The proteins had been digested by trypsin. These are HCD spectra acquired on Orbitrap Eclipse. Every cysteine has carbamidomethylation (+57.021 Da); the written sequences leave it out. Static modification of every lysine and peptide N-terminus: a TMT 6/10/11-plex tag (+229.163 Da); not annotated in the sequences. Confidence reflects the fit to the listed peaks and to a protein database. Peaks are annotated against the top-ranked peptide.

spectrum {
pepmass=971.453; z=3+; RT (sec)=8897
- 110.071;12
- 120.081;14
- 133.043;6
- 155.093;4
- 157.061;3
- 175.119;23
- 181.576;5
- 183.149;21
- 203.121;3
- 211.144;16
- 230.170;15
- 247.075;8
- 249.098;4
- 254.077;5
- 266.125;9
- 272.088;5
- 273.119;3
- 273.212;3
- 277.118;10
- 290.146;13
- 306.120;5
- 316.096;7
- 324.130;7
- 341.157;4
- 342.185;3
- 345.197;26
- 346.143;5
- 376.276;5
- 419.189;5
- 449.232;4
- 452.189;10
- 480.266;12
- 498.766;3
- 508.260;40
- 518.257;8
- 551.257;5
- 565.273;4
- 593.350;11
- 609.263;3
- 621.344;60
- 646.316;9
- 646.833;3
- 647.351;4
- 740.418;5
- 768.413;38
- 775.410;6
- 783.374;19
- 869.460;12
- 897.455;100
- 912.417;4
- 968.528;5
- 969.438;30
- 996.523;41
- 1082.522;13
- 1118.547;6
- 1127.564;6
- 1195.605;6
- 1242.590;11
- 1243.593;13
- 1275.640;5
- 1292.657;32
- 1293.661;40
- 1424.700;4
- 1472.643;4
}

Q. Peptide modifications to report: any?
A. None to report.

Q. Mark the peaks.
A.
| m/z | ion |
|---|---|
| 175.12 | y1 +R |
| 290.15 | y2 +D |
| 419.19 | y3 +E |
| 518.26 | y4 +V |
| 646.32 | y5 +Q |
| 783.37 | y6 +H |
| 912.42 | y7 +E |
| 969.44 | y8 +G |
| 1082.52 | y9 +I |
| 1195.61 | y10 +L |
| 1292.66 | y11 +P |
| 646.83 | y11^2 |
| 345.20 | b1 +D |
| 508.26 | b2 +Y |
| 621.34 | b3 +I |
| 768.41 | b4 +F |
| 897.46 | b5 +E |
| 996.52 | b6 +V |
| 1127.56 | b7 +M |
| 1242.59 | b8 +D |
| 273.12 | y2-17 |
| 1275.64 | y11-17 |
| 480.27 | a2 |
| 593.35 | a3 |
| 740.42 | a4 |
| 869.46 | a5 |
| 968.53 | a6 |
| 183.15 | internal-PL-28 |
| 211.14 | internal-PL |
| 247.08 | internal-MD |
| 266.13 | internal-HQ |
| 277.12 | internal-FE |
| 306.12 | internal-GEH-18 |
| 324.13 | internal-GEH |
| 342.19 | internal-MPL |
| 346.14 | internal-VMD |
| 452.19 | internal-GEHQ |
| 647.35 | internal-PLIGEH |
| 110.07 | imm. H |
| 120.08 | imm. F |
| 133.04 | imm. C(cam) |
| 230.17 | intact tag |
| 1243.59 | b8 iso1 |
| 1293.66 | y11 iso1 |

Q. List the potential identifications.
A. DYIFEVMDCSMPLIGEHQVEDR, high

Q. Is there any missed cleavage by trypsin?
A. It has none.